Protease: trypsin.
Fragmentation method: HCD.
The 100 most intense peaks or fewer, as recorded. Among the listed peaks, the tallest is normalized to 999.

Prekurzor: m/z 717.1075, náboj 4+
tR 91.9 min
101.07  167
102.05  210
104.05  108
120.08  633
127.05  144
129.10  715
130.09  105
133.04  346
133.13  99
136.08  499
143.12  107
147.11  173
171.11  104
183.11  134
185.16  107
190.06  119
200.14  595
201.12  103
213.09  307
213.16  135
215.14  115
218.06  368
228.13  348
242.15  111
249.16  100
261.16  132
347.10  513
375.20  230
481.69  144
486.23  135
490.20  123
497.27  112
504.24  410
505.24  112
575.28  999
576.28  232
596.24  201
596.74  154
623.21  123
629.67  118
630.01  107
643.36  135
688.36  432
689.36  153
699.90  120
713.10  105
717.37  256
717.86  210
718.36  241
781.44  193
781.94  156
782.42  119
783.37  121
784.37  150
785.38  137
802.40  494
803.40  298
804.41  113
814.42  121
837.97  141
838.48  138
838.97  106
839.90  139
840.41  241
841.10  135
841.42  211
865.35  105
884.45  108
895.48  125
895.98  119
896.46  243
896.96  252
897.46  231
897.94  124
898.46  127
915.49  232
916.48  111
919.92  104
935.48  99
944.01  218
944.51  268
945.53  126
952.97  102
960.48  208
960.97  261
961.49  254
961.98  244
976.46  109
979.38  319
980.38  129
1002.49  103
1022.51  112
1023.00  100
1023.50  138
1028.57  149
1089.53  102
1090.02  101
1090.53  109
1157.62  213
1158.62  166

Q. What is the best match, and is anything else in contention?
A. C[Carbamidomethyl]GEFEKNNPDLYLKELLNLAENNK
Assignment confidence: confident

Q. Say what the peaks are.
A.
immonium E 102.05
immonium F 120.08
y1-H2O 129.10
y1-NH3 130.09
a1 133.04
immonium Y 136.08
y1 147.11
a2 190.06
internal LN-CO 200.14
internal PD 213.09
b2 218.06
internal LN 228.13
y2 261.16
b3 347.10
y3 375.20
b8-NH3^2 481.69
y4-H2O 486.23
b8^2 490.20
y4 504.24
y4+i 505.24
y5 575.28
y5+i 576.28
b10^2 596.24
b10^2+i 596.74
b5 623.21
y16^3 629.67
y16^3+i 630.01
y11^2 643.36
y6 688.36
y6+i 689.36
y12^2 699.90
y13^2 781.44
y13^2+i 781.94
y7 802.40
y7+i 803.40
y7+2i 804.41
y14^2 837.97
b7 865.35
y15^2 895.48
y8 915.49
y16^2 944.01
y16^2+i 944.51
b8 979.38
b8+i 980.38
b17-H2O^2 1023.50
y9 1028.57
b18^2 1089.53
y10 1157.62
y10+i 1158.62

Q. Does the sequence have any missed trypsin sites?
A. The peptide has 2, after K6 and K14.

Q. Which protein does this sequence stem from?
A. Deoxyribonuclease TATDN1 (TATDN1, Q6P1N9), residues 81 to 104.